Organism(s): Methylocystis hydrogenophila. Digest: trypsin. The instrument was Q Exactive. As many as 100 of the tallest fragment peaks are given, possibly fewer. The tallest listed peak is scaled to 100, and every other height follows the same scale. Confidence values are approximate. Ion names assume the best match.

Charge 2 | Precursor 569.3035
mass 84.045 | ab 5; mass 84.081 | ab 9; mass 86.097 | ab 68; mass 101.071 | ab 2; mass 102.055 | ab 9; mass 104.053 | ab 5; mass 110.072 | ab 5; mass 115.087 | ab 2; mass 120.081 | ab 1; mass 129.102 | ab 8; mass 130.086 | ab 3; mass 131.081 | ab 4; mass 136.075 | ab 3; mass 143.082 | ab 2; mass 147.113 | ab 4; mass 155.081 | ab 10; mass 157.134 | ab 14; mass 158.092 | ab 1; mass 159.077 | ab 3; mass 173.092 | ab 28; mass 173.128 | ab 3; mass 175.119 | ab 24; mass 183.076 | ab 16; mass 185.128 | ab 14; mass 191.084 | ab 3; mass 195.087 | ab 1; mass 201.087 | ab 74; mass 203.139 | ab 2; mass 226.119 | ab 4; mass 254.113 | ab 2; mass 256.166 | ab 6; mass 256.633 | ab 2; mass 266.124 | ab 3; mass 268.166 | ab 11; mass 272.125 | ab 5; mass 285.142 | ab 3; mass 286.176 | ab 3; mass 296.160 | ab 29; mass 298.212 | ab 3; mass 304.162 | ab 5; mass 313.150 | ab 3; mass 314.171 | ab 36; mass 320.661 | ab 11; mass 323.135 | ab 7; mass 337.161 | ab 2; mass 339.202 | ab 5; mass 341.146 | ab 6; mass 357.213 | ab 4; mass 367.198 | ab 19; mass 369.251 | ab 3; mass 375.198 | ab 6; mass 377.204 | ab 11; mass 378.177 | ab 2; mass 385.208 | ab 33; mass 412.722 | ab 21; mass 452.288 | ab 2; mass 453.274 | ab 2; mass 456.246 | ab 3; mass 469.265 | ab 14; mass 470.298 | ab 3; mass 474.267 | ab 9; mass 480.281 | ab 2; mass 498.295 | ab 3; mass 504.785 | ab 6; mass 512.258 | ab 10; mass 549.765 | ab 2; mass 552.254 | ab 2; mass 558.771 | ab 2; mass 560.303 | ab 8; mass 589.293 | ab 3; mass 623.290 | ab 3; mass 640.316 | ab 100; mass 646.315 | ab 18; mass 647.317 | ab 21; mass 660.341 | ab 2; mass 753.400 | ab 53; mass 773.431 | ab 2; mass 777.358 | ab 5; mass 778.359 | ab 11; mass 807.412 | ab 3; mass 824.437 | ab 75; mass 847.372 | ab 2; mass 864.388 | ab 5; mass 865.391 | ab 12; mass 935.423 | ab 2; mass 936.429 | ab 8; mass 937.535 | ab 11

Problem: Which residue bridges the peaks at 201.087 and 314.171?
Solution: The gap equals 113.084 and corresponds to leucine or isoleucine (L/I), which has a residue mass of 113.084.

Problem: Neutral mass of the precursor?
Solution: First m/z − 1.00728, then × 2: 1136.592 Da.

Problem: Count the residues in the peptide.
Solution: A total of 11 residues.

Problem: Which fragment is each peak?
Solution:
175.119	y1
304.162	y2
375.198	y3
512.258	y4
285.142	y5(2+)
640.316	y6
320.661	y6(2+)
753.400	y7
377.204	y7(2+)
824.437	y8
412.722	y8(2+)
469.265	y9(2+)
504.785	y10(2+)
201.087	b2
314.171	b3
385.208	b4
498.295	b5
158.092	y1-17
552.254	y5-17
623.290	y6-17
807.412	y8-17
183.076	b2-18
296.160	b3-18
367.198	b4-18
480.281	b5-18
102.055	a1
173.092	a2
286.176	a3
357.213	a4
470.298	a5
560.303	precursor-18(2+)
157.134	internal-AI-28
185.128	internal-AI
195.087	internal-GH
256.166	internal-AIA
266.124	internal-AGH
298.212	internal-IAI
337.161	internal-AGHA
369.251	internal-AIAI
84.045	imm E-18
86.097	imm L/I
110.072	imm H

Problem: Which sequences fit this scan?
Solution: {"EAIAIAGHAER": "85%", "EAIALAGHAER": "15%"}
The I/L forms fit the peaks equally well.

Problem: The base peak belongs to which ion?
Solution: The ion y6 gives the peak at m/z 640.316; it corresponds to the last 6 residues (AGHAER), charge 1+.

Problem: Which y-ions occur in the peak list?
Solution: y1, y2, y3, y4, y5, y6, y7, y8, y9 and y10.

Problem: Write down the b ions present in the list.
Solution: b2, b3, b4 and b5.

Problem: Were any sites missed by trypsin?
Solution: No, none.